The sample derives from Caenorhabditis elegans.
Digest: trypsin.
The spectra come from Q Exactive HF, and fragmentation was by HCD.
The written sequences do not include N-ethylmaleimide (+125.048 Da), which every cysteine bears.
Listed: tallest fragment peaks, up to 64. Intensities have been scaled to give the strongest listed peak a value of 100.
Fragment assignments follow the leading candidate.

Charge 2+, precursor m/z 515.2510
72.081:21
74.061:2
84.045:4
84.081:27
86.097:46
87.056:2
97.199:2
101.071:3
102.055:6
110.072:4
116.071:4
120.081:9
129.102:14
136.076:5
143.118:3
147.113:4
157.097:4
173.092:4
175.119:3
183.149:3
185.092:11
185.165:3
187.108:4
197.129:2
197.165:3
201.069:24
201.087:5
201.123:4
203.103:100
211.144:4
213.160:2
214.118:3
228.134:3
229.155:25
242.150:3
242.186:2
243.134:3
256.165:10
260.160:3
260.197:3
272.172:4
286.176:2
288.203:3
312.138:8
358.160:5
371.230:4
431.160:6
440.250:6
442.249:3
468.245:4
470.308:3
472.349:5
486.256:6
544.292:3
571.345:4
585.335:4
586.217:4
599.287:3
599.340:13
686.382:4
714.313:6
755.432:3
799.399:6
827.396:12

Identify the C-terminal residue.
S, serine.

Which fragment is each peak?
y2 203.103 | y3 431.160 | b2 242.186 | b3 371.230 | b4 486.256 | b5 599.340 | b6 827.396 | y2-18 185.092 | b4-18 468.245 | a5 571.345 | a6 799.399 | int(LE) 243.134 | int(LED) 358.160 | int(EDIC) 586.217 | imm E-18 84.045 | imm K-17 84.081 | imm L/I 86.097 | imm E 102.055

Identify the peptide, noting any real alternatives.
KLEDICPS
Reliability: confident, 98%

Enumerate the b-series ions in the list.
b2, b3, b4, b5 and b6.

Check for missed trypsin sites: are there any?
1, on the C-terminal side of K1.